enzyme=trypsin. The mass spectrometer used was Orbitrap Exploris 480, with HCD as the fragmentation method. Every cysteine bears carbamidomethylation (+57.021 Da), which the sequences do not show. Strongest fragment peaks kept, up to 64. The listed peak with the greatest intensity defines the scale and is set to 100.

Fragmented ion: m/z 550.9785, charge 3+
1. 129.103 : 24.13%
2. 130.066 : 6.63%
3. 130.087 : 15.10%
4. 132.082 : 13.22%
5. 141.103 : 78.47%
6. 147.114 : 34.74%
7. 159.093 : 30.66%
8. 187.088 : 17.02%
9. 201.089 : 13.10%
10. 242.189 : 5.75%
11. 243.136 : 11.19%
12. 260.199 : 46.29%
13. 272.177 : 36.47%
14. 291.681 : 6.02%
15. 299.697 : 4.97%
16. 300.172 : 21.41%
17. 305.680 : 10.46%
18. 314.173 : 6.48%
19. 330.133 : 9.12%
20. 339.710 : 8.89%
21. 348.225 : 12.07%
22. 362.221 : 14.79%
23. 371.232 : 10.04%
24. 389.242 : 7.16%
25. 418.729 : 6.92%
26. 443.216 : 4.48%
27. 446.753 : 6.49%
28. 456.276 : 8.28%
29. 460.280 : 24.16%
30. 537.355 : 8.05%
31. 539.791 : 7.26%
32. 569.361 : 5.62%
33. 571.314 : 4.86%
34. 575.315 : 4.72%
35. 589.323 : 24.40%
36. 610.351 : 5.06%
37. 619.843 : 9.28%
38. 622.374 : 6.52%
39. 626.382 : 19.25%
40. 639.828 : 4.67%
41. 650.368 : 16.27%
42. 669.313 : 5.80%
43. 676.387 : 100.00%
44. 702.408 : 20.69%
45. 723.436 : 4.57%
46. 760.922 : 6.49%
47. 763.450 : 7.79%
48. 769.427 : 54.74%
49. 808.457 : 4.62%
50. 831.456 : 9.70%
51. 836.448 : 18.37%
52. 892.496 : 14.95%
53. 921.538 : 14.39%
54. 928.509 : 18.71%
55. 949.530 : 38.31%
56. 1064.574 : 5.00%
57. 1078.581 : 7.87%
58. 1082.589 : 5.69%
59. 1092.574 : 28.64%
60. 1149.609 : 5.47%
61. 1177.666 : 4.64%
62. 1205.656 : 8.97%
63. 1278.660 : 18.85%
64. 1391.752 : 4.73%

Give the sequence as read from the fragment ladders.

Charge 3+ and m/z 550.9785 put the neutral mass of the precursor at 1649.914 Da.

From the C-terminus, the y series, with water plus one proton (19.018) as its origin:
y1 147.114: +128.096 = K
y2 260.199: +113.085 = L/I
y3 389.242: +129.043 = E
y4 460.280: +71.038 = A
y5 589.323: +129.043 = E
y6 702.408: +113.085 = L/I
y7 831.456: +129.048 = E
y8 928.509: +97.053 = P
y10 1082.589: +154.080 = a gap, perhaps G + P
End of the y ladder to MH+: 568.33 = an unresolved gap

Series: b; read from: N-terminus; start: a proton (1.007):
b2 300.172: +299.165 = a gap, perhaps L/I + W
b4 569.361: +269.189 = a gap, perhaps L/I + R
b5 626.382: +57.021 = G
b6 723.436: +97.054 = P
b8 949.530: +226.094 = a gap, perhaps E + P
b ion 1391.752: +442.222 = an unresolved gap
End of the b ladder to MH+ - H2O: 241.16 = a gap, perhaps L/I + Q

Partial sequence: [299.165 Da][269.189 Da]GPPELEAELK. Any L could be I.

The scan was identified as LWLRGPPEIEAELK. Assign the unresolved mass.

The gap of 299.165 is LW, calculated 299.163.
The gap of 269.189 is LR, calculated 269.185.
Peptide mass: 1649.914 Da (calculated).

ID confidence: 0.99
Fragment annotation: 129.103 (y1-H2O) | 130.087 (y1-NH3) | 147.114 (y1) | 159.093 (immonium W) | 201.089 (int(EA)) | 242.189 (y2-H2O) | 243.136 (int(EI)) | 260.199 (y2) | 272.177 (a2) | 300.172 (b2) | 314.173 (int(IEA)) | 330.133 (int(EAE)) | 362.221 (b6^2) | 371.232 (y3-H2O) | 389.242 (y3) | 443.216 (int(EIEA)) | 456.276 (int(WLR)) | 460.280 (y4) | 569.361 (b4) | 571.314 (y5-H2O) | 589.323 (y5) | 619.843 (y11^2) | 626.382 (b5) | 669.313 (int(PEIEAE)) | 676.387 (y12^2) | 702.408 (y6) | 723.436 (b6) | 769.427 (y13^2) | 831.456 (y7) | 921.538 (a8) | 928.509 (y8) | 949.530 (b8) | 1064.574 (y10-H2O) | 1082.589 (y10) | 1391.752 (b12)